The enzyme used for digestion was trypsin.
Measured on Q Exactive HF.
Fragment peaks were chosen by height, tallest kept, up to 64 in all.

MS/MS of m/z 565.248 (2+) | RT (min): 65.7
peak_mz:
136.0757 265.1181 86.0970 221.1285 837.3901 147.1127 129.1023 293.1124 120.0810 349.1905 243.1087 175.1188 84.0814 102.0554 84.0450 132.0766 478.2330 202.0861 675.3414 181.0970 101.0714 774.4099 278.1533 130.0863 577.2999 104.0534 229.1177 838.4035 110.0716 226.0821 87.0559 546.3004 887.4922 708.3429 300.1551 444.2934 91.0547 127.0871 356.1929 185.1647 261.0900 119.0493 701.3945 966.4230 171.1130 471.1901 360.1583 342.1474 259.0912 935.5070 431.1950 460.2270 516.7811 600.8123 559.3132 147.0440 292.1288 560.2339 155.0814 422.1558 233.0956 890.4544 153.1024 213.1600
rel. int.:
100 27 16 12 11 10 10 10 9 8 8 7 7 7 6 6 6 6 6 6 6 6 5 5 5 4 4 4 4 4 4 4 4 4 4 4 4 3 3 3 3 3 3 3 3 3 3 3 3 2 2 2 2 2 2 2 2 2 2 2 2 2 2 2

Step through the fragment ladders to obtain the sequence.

The precursor ion (m/z 565.248, charge 2+) has a neutral mass of 1128.481 Da.

Stepping through the y ions from the C-terminus, beginning from water plus a proton (19.018):
y1 147.1127: +128.0949 = K
y2 278.1533: +131.0406 = M
y3 349.1905: +71.0372 = A
y4 478.2330: +129.0425 = E
y5 577.2999: +99.0669 = V
y6 708.3429: +131.0430 = M
y7 837.3901: +129.0472 = E
y8 966.4230: +129.0329 = E
Intact peptide (MH+) less the final y ion: 163.07 = Y

Stepping through the b ions from the N-terminus, beginning from a proton (1.007):
b2 293.1124: +292.1051 = tentatively E + Y, order unknown
b3 422.1558: +129.0434 = E

The sequence assigned to this spectrum is YEEMVEAMK, and its computed mass is 1128.483 Da.

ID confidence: 0.99
What each peak is:
y1	147.1127
y2	278.1533
y3	349.1905
y4	478.2330
y5	577.2999
y6	708.3429
y7	837.3901
y8	966.4230
b2	293.1124
b3	422.1558
y1-H2O	129.1023
y1-NH3	130.0863
y4-H2O	460.2270
a2	265.1181
internal-VE	229.1177
internal-EM-CO	233.0956
internal-EE	259.0912
internal-EM	261.0900
internal-VEA	300.1551
internal-EMV-H2O	342.1474
internal-EMV	360.1583
internal-MVEA	431.1950
imm E-H2O	84.0450
imm K-NH3	84.0814
imm E	102.0554
imm M	104.0534
imm Y	136.0757